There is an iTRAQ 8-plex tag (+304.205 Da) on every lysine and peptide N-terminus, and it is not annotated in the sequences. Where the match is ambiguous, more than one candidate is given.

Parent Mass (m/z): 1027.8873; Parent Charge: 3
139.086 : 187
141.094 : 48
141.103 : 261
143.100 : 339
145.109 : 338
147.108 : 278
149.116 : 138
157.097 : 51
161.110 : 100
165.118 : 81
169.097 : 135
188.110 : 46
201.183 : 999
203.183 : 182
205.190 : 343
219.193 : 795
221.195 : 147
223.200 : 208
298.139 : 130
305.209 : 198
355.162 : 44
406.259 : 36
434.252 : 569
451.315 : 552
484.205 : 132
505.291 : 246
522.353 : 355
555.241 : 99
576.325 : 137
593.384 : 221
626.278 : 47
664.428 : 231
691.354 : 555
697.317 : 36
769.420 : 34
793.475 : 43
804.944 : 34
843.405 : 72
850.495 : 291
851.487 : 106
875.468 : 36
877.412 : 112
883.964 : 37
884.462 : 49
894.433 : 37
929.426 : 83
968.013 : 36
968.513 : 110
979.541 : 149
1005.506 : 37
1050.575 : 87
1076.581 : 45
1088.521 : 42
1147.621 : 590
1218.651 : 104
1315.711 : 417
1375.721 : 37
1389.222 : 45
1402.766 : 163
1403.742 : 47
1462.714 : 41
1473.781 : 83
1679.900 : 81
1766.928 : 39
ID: EAADGEKVEAASPAPAEGEAAAK
Probability: 99%
Mods: only the fixed ones; Chemical formula: C111[13C]21H217N34[15N]3O46; Intensity explained: 55%; Cleavages seen: 19 of 22; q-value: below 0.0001; Source protein: Myristoylated alanine-rich C-kinase substrate (A0A3Q1FGA3); Protein's organism: Acanthochromis polyacanthus; Measured neutral mass: 3080.640 Da
Fragment assignments:
139.086 : 187 = none
141.094 : 48 = none
141.103 : 261 = internal-PA-CO
143.100 : 339 = none
145.109 : 338 = none
147.108 : 278 = none
149.116 : 138 = none
157.097 : 51 = none
161.110 : 100 = none
165.118 : 81 = none
169.097 : 135 = internal-PA
188.110 : 46 = none
201.183 : 999 = none
203.183 : 182 = none
205.190 : 343 = none
219.193 : 795 = none
221.195 : 147 = none
223.200 : 208 = none
298.139 : 130 = internal-PAE
305.209 : 198 = cleaved tag
355.162 : 44 = internal-PAEG
406.259 : 36 = a1
434.252 : 569 = b1
451.315 : 552 = y1
484.205 : 132 = internal-PAEGE
505.291 : 246 = b2
522.353 : 355 = y2
555.241 : 99 = internal-PAEGEA
576.325 : 137 = b3
593.384 : 221 = y3
626.278 : 47 = none
664.428 : 231 = y4
691.354 : 555 = b4
697.317 : 36 = none
769.420 : 34 = b9++
793.475 : 43 = y5
804.944 : 34 = b10++
843.405 : 72 = none
850.495 : 291 = y6
851.487 : 106 = none
875.468 : 36 = b12-NH3++
877.412 : 112 = b6
883.964 : 37 = b12++
884.462 : 49 = b12++ iso1
894.433 : 37 = none
929.426 : 83 = none
968.013 : 36 = b14++
968.513 : 110 = none
979.541 : 149 = y7
1005.506 : 37 = none
1050.575 : 87 = y8
1076.581 : 45 = none
1088.521 : 42 = none
1147.621 : 590 = y9
1218.651 : 104 = y10
1315.711 : 417 = y11
1375.721 : 37 = none
1389.222 : 45 = none
1402.766 : 163 = y12
1403.742 : 47 = none
1462.714 : 41 = none
1473.781 : 83 = y13
1679.900 : 81 = b11
1766.928 : 39 = b12

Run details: Organism: Acanthochromis polyacanthus. Experimental condition: material: whole brain; time: juvenile, 5 weeks old; extract: protein, tryptic peptides, SCX fractionated; mixed channels: control and elevated CO2 (short-term, long-term, inter-generational) for sensitive and tolerant parental phenotypes. The protein sample was treated with trypsin for digestion. Acquired on Q Exactive HF.